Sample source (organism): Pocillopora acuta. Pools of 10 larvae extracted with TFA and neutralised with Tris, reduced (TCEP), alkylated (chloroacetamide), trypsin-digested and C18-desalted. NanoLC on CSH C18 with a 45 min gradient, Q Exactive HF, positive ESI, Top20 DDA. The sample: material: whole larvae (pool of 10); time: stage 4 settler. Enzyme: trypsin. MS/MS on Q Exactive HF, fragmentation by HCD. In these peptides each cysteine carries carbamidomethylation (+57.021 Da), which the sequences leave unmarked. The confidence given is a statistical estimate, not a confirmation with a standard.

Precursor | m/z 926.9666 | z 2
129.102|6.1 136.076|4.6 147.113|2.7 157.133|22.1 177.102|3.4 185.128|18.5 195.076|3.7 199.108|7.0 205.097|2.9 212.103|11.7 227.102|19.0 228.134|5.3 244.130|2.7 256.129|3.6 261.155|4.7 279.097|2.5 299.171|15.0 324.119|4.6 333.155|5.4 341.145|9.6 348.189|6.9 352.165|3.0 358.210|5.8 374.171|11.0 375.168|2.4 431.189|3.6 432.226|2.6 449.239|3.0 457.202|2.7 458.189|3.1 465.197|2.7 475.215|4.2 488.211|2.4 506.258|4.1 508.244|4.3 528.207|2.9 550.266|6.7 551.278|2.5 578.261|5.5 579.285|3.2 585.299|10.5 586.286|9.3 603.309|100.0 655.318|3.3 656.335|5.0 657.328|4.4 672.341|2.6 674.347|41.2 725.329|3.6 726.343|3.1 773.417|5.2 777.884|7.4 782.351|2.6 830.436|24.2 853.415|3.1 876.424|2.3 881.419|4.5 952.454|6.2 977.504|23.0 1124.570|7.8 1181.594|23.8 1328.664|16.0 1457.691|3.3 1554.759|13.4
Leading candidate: AINPEFGFFGVAPGTSNK
Reliability: high
Formula: C86H125N21O25
Calculated monoisotopic mass: 1851.9155 Da
Share of listed intensity explained: 84%
Bonds covered: 15 of 17
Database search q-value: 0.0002
Interpreted peaks:
y1-H2O+: 129.102
y1+: 147.113
a2+: 157.133
internal FG-CO: 177.102
b2+: 185.128
internal PE-CO: 199.108
internal FG: 205.097
internal NP: 212.103
internal PE: 227.102
internal IN: 228.134
y2-NH3+: 244.130
internal PGT: 256.129
y2+: 261.155
b3+: 299.171
internal NPE: 341.145
y3+: 348.189
internal FGF: 352.165
internal PEF: 374.171
internal PEFG: 431.189
y4+: 449.239
internal PGTSN: 457.202
internal NPEF: 488.211
y5+: 506.258
b5-NH3+: 508.244
internal PEFGF: 578.261
y6-H2O+: 585.299
y6-NH3+: 586.286
y6+: 603.309
y7-H2O+: 656.335
b6+: 672.341
y7+: 674.347
internal PEFGFF: 725.329
y8+: 773.417
y15++: 777.884
y9+: 830.436
b8+: 876.424
y10+: 977.504
y11+: 1124.570
y12+: 1181.594
y13+: 1328.664
y15+: 1554.759